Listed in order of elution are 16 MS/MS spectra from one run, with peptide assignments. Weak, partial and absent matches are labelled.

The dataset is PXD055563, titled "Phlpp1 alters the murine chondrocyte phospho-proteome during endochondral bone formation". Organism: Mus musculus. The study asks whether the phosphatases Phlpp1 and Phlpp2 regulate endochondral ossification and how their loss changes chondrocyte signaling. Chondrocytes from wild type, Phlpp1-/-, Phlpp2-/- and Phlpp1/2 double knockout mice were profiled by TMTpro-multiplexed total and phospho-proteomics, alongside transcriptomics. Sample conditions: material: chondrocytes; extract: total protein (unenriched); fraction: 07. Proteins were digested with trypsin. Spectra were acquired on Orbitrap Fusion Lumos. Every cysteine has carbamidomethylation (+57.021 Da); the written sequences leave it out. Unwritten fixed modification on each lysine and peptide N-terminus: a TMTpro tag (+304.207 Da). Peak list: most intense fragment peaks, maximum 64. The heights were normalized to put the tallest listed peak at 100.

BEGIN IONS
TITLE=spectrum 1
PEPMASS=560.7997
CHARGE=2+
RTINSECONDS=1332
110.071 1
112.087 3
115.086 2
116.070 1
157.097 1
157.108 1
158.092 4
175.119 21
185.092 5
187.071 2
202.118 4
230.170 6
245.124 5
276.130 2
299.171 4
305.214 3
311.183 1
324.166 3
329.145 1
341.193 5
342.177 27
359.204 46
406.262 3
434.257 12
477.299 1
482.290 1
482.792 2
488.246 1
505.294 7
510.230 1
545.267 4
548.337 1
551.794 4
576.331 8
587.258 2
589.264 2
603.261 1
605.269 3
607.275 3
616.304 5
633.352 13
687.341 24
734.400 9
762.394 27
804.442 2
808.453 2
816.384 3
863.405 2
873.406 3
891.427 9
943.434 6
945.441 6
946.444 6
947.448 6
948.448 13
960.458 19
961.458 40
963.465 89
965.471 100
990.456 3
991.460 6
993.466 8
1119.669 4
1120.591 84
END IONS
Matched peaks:
175.119: y1
359.204: y3
488.246: y4
545.267: y5
616.304: y6
687.341: y7
434.257: b1
505.294: b2
576.331: b3
633.352: b4
762.394: b5
157.108: y1-H2O
158.092: y1-NH3
245.124: y2-NH3
341.193: y3-H2O
342.177: y3-NH3
406.262: a1
477.299: a2
548.337: a3
734.400: a5
551.794: precursor-H2O^2+
1120.591: precursor
329.145: internal-AAGE
112.087: imm(R-NH3)
305.214: intact tag
Putative peptide: EAAGEPSR
Chance of being right: 0.99
Precursor error: +0.3 ppm | Order not shown by the fragments: P6-S7

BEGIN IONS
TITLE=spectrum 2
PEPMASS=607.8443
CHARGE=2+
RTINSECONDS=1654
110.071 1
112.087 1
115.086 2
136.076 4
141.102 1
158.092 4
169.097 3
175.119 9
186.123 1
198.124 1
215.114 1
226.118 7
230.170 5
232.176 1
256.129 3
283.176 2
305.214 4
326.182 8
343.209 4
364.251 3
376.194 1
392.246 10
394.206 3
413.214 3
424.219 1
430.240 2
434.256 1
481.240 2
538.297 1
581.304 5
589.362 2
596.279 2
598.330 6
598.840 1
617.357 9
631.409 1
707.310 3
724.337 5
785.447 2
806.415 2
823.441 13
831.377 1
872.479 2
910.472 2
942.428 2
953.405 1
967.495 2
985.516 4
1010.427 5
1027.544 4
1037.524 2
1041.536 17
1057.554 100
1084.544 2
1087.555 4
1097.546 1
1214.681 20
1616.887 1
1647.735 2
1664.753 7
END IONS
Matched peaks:
175.119: y1
343.209: y3
430.240: y4
598.330: y6
823.441: y8
392.246: b1
617.357: b3
785.447: b5
872.479: b6
158.092: y1-NH3
326.182: y3-NH3
413.214: y4-NH3
581.304: y6-NH3
806.415: y8-NH3
364.251: a1
589.362: a3
598.840: precursor-H2O^2+
1214.681: precursor
256.129: internal-PAS
394.206: internal-PQPA
424.219: internal-PASPA
481.240: internal-PQPAS
112.087: imm(R-NH3)
305.214: intact tag
Putative peptide: SPQPASPAR
Chance of being right: 0.99
Precursor error: +0.1 ppm | Order not shown by the fragments: P2-Q3, P4-A5, P7-A8

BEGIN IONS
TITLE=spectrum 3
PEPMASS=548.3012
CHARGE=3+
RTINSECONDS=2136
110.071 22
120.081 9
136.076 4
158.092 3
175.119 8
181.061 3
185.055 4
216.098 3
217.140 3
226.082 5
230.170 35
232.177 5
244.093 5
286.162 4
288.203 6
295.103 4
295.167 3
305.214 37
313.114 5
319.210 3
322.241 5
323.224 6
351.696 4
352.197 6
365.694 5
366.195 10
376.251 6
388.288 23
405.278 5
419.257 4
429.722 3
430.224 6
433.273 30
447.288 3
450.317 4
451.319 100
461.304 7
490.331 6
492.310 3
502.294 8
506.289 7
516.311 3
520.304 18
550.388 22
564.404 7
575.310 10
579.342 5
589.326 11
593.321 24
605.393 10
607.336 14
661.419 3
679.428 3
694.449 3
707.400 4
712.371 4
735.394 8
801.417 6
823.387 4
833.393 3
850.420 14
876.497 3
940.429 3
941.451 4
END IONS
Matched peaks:
451.319: y1
550.388: y2
679.428: y3
433.273: b1
520.304: b2
607.336: b3
735.394: b4
850.420: b5
661.419: y3-H2O
502.294: b2-H2O
589.326: b3-H2O
833.393: b5-NH3
405.278: a1
492.310: a2
579.342: a3
707.400: a4
216.098: internal-SQ
244.093: internal-QD
305.214: intact tag
Putative peptide: QSSQDNEVK
Chance of being right: 0.99
Precursor error: -0.1 ppm | Order not shown by the fragments: none

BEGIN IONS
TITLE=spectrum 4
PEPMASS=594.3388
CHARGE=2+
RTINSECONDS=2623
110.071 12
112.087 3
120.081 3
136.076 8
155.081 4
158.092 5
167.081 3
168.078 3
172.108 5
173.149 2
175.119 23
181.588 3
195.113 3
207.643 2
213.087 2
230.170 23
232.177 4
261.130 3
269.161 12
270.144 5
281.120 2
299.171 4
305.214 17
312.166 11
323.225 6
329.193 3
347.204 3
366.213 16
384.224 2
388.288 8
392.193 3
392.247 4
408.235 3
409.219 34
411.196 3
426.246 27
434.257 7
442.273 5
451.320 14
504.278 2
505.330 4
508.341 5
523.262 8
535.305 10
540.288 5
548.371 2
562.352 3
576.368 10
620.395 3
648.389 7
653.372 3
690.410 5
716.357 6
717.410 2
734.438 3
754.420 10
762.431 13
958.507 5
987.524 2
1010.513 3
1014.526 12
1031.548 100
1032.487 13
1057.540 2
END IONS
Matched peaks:
175.119: y1
329.193: y3
426.246: y4
540.288: y5
653.372: y6
754.420: y7
434.257: b1
535.305: b2
648.389: b3
762.431: b4
158.092: y1-NH3
312.166: y3-NH3
408.235: y4-H2O
409.219: y4-NH3
523.262: y5-NH3
620.395: a3
734.438: a4
112.087: imm(R-NH3)
305.214: intact tag
Putative peptide: ETLNPPGR
Chance of being right: 0.99
Precursor error: -0.0 ppm | Order not shown by the fragments: P6-G7

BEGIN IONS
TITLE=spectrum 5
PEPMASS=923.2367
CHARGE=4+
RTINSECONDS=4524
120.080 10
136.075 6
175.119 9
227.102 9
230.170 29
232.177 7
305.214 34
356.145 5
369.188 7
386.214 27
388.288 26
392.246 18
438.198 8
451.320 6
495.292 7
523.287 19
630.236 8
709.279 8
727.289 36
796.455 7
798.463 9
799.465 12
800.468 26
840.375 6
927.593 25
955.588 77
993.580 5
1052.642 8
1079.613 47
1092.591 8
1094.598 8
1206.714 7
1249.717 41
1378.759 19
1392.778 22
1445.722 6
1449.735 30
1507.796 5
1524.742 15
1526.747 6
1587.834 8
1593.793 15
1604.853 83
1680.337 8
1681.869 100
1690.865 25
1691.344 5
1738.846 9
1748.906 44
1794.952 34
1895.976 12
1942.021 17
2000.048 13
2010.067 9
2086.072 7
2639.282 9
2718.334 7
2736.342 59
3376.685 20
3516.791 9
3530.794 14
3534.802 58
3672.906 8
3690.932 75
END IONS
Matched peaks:
175.119: y1
386.214: y3
1079.613: y7
1249.717: y9
1378.759: y10
1507.796: y11
1604.853: y12
1748.906: y14
1895.976: y15
392.246: b1
523.287: b2
955.588: b3
1052.642: b4
1206.714: b6
1392.778: b8
1681.869: b11
1794.952: b12
1942.021: b13
2086.072: b15
369.188: y3-NH3
1587.834: y12-NH3
2718.334: y24-NH3
495.292: a2
927.593: a3
227.102: internal-PE
356.145: internal-PEE
438.198: internal-PPGGE
120.080: imm(F)
305.214: intact tag
Putative peptide: SMKPPGGESSDLFGSPEEGISSSKPNR
Chance of being right: 0.99
Precursor error: -0.3 ppm | Order not shown by the fragments: P5-G6, G7-E8, S9-D11, G14-S15, G19-I20, S21-K24, P25-N26

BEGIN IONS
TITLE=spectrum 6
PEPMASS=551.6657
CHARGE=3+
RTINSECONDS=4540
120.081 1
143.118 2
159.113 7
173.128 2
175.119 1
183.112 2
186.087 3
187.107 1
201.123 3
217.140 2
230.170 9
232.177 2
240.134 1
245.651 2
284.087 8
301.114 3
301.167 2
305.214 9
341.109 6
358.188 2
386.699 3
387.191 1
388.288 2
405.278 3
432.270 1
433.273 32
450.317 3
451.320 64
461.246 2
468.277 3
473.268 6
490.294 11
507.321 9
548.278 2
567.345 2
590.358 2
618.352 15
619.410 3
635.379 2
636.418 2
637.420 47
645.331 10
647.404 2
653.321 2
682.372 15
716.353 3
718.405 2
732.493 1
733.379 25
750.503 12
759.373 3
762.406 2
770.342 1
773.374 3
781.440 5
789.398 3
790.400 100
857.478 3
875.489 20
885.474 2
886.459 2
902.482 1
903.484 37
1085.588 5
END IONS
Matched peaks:
451.320: y1
637.420: y3
750.503: y4
433.273: b1
490.294: b2
618.352: b3
733.379: b4
790.400: b5
903.484: b6
619.410: y3-H2O
732.493: y4-H2O
473.268: b2-NH3
716.353: b4-NH3
773.374: b5-NH3
885.474: b6-H2O
886.459: b6-NH3
1085.588: b8-H2O
405.278: a1
590.358: a3
762.406: a5
875.489: a6
159.113: internal-SV-CO
173.128: internal-LS-CO
183.112: internal-LS-H2O
186.087: internal-GQ
187.107: internal-SV
201.123: internal-LS
301.114: internal-GQD
305.214: intact tag
Putative peptide: QGQDGLLSVK
Chance of being right: 0.99
Precursor error: -0.1 ppm | Order not shown by the fragments: S8-V9

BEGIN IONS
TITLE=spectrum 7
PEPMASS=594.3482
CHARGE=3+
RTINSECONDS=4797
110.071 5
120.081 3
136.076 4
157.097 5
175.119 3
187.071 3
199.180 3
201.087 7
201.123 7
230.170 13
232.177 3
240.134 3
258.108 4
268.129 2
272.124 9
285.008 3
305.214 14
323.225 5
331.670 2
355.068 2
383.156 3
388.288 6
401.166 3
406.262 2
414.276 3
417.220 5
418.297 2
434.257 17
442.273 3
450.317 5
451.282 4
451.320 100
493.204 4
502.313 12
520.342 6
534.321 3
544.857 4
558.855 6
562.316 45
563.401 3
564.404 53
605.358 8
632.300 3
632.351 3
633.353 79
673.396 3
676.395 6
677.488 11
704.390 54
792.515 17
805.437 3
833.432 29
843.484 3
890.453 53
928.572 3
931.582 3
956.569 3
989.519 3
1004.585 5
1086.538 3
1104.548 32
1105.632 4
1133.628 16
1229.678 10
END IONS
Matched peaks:
451.320: y1
564.404: y2
677.488: y3
792.515: y4
434.257: b1
562.316: b2
633.353: b3
704.390: b4
833.432: b5
890.453: b6
989.519: b7
1104.548: b8
931.582: y6-NH3
1086.538: b8-H2O
406.262: a1
534.321: a2
605.358: a3
676.395: a4
805.437: a5
157.097: internal-GV
187.071: internal-EG
201.087: internal-AE
258.108: internal-AEG
272.124: internal-AAE
401.166: internal-EGVD
305.214: intact tag
Putative peptide: EQAAEGVDLIK
Chance of being right: 0.99
Precursor error: +0.0 ppm | Order not shown by the fragments: none

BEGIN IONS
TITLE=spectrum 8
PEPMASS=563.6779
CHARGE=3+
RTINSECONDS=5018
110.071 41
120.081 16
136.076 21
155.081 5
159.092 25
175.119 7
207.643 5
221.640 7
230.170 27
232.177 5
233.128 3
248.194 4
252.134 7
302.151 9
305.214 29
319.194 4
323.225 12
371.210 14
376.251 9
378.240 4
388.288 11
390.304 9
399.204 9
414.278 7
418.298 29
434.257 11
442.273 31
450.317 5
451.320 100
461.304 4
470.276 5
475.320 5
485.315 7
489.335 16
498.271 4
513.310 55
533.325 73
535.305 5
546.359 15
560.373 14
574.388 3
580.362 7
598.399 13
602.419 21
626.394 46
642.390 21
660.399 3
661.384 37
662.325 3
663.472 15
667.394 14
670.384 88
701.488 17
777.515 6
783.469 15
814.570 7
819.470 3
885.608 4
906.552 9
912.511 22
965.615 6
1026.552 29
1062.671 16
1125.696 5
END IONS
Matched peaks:
451.320: y1
663.472: y3
777.515: y4
906.552: y5
418.298: b1
533.325: b2
670.384: b3
783.469: b4
912.511: b5
1026.552: b6
390.304: a1
642.390: a3
110.071: imm(H)
305.214: intact tag
Putative peptide: LDHLENVIK
Chance of being right: 0.99
Precursor error: +0.0 ppm | Order not shown by the fragments: V7-I8
Probably co-isolated: ALIVLAHSEK (3+), giving b2 489.335, y2 580.362, b3 602.419, y3 667.394, b4 701.488, b5 814.570, b6 885.608

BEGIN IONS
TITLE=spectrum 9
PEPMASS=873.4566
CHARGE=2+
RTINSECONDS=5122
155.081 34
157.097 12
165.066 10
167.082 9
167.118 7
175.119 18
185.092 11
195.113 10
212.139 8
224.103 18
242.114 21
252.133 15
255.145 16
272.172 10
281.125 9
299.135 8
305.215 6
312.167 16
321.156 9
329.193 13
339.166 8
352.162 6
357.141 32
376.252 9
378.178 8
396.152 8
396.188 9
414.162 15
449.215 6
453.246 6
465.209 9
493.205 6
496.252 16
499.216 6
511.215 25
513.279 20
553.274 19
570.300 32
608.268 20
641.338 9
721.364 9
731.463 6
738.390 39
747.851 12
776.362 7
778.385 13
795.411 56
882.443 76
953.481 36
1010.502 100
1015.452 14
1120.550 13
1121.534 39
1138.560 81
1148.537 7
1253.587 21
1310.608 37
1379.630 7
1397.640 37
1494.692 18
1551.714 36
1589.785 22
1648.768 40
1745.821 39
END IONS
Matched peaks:
175.119: y1
1015.452: y8
376.252: b1
731.463: b4
499.216: y4-NH3
305.215: intact tag
Putative peptide: ALLEPELCPEDR
Chance of being right: 0.60
Other contenders: MEIQSGPQPGSPGR as its M+1 isotope 0.10
Different peptides fit this precursor.

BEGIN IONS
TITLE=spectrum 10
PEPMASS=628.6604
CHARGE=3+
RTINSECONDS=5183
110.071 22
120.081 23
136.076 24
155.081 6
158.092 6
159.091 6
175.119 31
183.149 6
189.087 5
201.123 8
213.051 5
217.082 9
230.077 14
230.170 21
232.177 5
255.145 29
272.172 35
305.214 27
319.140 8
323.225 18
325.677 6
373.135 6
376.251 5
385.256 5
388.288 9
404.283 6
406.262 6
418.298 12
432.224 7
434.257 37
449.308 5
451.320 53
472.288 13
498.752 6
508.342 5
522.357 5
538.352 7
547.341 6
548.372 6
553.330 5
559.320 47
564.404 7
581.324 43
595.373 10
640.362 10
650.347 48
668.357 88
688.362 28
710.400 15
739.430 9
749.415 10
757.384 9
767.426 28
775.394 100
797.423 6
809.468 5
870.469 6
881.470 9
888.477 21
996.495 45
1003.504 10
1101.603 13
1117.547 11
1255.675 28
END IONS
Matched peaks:
175.119: y1
272.172: y2
385.256: y3
472.288: y4
559.320: y5
688.362: y6
775.394: y7
888.477: y8
1003.504: y9
1117.547: y10
434.257: b1
581.324: b2
668.357: b3
767.426: b4
881.470: b5
996.495: b6
158.092: y1-NH3
255.145: y2-NH3
757.384: y7-H2O
870.469: y8-H2O
650.347: b3-H2O
749.415: b4-H2O
406.262: a1
553.330: a2
640.362: a3
739.430: a4
189.087: internal-SE-CO
201.123: internal-LS
217.082: internal-SE
230.077: internal-ND
120.081: imm(F)
305.214: intact tag
Putative peptide: EFSVNDLSESSIPR
Chance of being right: 0.99
Precursor error: -0.2 ppm | Order not shown by the fragments: none

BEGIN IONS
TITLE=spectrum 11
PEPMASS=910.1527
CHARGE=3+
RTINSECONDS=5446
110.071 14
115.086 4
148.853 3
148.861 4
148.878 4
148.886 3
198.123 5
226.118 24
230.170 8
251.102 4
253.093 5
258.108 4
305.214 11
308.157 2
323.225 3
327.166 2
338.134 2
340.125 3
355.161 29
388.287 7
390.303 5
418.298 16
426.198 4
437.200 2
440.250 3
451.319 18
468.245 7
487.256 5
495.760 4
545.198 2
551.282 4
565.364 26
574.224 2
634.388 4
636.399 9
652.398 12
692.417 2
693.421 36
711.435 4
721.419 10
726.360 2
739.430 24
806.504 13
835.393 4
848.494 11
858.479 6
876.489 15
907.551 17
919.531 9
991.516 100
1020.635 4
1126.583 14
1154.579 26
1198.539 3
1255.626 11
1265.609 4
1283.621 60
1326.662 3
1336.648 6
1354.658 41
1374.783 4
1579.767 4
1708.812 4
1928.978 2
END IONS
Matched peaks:
451.319: y1
636.399: y3
693.421: y4
806.504: y5
907.551: y6
1020.635: y7
1374.783: y10
418.298: b1
565.364: b2
652.398: b3
739.430: b4
876.489: b5
991.516: b6
1154.579: b7
1283.621: b8
1354.658: b9
726.360: b10^2+
1579.767: b11
1708.812: b12
634.388: b3-H2O
721.419: b4-H2O
858.479: b5-H2O
487.256: b6-H2O^2+
1265.609: b8-H2O
1336.648: b9-H2O
390.303: a1
711.435: a4
848.494: a5
1126.583: a7
1255.626: a8
1326.662: a9
198.123: internal-PQ-CO
226.118: internal-PQ
253.093: internal-HD
258.108: internal-QE
340.125: internal-SHD
355.161: internal-PQE
426.198: internal-EAPQ
468.245: internal-PQEI
545.198: internal-HDYE
110.071: imm(H)
305.214: intact tag
Putative peptide: LFSSHDYEAPQEITLGANK
Chance of being right: 0.99
Precursor error: -0.1 ppm | Order not shown by the fragments: A17-N18

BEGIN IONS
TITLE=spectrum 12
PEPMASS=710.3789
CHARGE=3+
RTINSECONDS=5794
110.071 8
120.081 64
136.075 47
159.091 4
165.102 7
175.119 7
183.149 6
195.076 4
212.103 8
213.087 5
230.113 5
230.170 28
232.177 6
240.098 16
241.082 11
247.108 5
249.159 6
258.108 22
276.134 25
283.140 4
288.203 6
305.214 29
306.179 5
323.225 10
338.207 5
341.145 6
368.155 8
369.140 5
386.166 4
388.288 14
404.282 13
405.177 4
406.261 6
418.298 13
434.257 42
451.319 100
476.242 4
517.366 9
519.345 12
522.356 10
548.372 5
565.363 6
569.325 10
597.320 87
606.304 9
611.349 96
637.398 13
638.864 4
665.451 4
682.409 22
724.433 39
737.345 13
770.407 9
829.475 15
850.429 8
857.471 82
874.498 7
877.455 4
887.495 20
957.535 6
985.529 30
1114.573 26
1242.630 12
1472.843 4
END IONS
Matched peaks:
451.319: y1
611.349: y2
306.179: y2^2+
724.433: y3
887.495: y4
434.257: b1
597.320: b2
857.471: b4
985.529: b5
1114.573: b6
1242.630: b7
406.261: a1
569.325: a2
682.409: a3
829.475: a4
957.535: a5
230.113: internal-QE-CO
240.098: internal-QE-H2O
258.108: internal-QE
276.134: internal-FQ
368.155: internal-QEQ-H2O
386.166: internal-QEQ
405.177: internal-FQE
120.081: imm(F)
136.075: imm(Y)
305.214: intact tag
Putative peptide: EYLFQEQYLCK
Chance of being right: 0.99
Precursor error: -0.5 ppm | Order not shown by the fragments: L3-F4

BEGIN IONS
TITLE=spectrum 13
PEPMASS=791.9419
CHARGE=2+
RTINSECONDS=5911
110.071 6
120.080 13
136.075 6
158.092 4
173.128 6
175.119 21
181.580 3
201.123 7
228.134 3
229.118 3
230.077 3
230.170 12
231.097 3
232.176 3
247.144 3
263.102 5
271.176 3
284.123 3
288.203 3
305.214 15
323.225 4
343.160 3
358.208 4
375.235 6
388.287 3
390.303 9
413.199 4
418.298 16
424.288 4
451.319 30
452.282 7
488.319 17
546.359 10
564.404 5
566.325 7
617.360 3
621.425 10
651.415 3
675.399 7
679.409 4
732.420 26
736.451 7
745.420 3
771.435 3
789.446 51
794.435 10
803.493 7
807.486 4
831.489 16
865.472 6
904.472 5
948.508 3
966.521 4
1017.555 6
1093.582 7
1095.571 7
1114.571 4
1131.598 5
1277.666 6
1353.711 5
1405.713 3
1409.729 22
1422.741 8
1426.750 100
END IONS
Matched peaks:
175.119: y1
288.203: y2
375.235: y3
488.319: y4
617.360: y5
789.446: y7
904.472: y8
1017.555: y9
1131.598: y10
452.282: b1
566.325: b2
679.409: b3
794.435: b4
865.472: b5
966.521: b6
1095.571: b7
158.092: y1-NH3
271.176: y2-NH3
358.208: y3-NH3
771.435: y7-H2O
1114.571: y10-NH3
948.508: b6-H2O
1277.666: b9-H2O
424.288: a1
651.415: a3
343.160: internal-NLD
120.080: imm(F)
305.214: intact tag
Putative peptide: FNLDATELSIR
Chance of being right: 0.99
Precursor error: +0.3 ppm | Order not shown by the fragments: none

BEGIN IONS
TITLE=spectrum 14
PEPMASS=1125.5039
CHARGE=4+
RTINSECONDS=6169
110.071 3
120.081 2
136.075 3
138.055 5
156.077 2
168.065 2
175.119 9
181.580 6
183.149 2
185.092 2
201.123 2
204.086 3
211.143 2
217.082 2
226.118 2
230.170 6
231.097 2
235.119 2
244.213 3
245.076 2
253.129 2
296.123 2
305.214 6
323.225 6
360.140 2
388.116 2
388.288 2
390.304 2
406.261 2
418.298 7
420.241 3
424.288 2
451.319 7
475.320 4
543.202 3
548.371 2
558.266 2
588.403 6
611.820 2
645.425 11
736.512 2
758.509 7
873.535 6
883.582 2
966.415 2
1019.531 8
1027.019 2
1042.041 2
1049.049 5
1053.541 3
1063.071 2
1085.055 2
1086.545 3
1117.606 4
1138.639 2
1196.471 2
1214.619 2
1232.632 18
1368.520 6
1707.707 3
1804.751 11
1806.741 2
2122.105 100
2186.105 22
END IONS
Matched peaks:
966.415: y8
1196.471: y10
1368.520: y12
1707.707: y15
1804.751: y16
418.298: b1
475.320: b2
588.403: b3
645.425: b4
758.509: b5
873.535: b6
1117.606: b8
1232.632: b9
1214.619: b9-H2O
390.304: a1
360.140: internal-TEE
305.214: intact tag
Putative peptide: LGLGIDEDDPTVDDTSAAVTEEM[Oxidation]PPLEGDDDTSRMEEVD
Chance of being right: 0.90
Precursor error: +0.1 ppm | Order not shown by the fragments: E7-D8, P10-M23, P25-E27, G28-D29, T32-D39

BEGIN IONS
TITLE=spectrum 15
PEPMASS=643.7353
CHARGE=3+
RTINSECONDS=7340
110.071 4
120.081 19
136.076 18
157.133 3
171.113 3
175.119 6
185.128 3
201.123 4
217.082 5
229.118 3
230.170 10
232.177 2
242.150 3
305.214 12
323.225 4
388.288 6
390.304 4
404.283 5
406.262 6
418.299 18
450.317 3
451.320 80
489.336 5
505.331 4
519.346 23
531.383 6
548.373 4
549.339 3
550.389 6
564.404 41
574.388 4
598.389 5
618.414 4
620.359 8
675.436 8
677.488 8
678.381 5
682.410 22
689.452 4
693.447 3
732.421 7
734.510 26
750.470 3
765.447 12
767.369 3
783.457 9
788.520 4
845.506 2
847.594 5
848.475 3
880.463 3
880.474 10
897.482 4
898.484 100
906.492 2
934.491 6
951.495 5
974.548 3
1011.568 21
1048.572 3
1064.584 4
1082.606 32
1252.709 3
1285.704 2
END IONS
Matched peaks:
451.320: y1
564.404: y2
677.488: y3
734.510: y4
847.594: y5
406.262: b1
519.346: b2
682.410: b3
783.457: b4
898.484: b5
1011.568: b6
1082.606: b7
1252.709: b9
765.447: b4-H2O
880.474: b5-H2O
157.133: internal-IA-CO
171.113: internal-IG
185.128: internal-IA
201.123: internal-DI-CO
217.082: internal-TD
229.118: internal-DI
242.150: internal-AIG
136.076: imm(Y)
305.214: intact tag
Putative peptide: TLYTDIAIGLLK
Chance of being right: 0.99
Precursor error: -0.1 ppm | Order not shown by the fragments: none

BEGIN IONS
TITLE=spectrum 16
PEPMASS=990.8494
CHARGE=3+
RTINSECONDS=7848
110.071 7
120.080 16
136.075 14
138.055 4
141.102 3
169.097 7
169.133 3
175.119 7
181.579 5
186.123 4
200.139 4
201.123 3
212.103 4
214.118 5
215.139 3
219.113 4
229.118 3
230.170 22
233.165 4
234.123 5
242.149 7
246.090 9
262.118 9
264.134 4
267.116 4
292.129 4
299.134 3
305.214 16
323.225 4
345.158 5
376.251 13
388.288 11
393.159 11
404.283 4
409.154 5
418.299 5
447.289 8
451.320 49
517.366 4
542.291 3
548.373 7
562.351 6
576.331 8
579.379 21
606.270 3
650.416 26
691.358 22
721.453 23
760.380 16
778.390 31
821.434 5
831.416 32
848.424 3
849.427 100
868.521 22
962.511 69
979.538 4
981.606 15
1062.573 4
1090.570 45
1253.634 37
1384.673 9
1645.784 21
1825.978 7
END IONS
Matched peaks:
451.320: y1
579.379: y2
650.416: y3
721.453: y4
868.521: y5
981.606: y6
376.251: b1
447.289: b2
576.331: b3
691.358: b4
778.390: b5
849.427: b6
962.511: b7
1090.570: b8
1253.634: b9
1384.673: b10
1645.784: b12
562.351: y2-NH3
760.380: b5-H2O
831.416: b6-H2O
821.434: a6
1062.573: a8
186.123: internal-NV-CO
214.118: internal-NV
219.113: internal-FA
234.123: internal-NF-CO
242.149: internal-LQ
246.090: internal-MN
262.118: internal-NF
264.134: internal-QY-CO
292.129: internal-QY
345.158: internal-MNV
393.159: internal-MNF
409.154: internal-YMN
120.080: imm(F)
136.075: imm(Y)
305.214: intact tag
Putative peptide: AAEDSALQYMNFMNVIFAAQK
Chance of being right: 0.99
Precursor error: -0.4 ppm | Order not shown by the fragments: N11-F12, M13-V15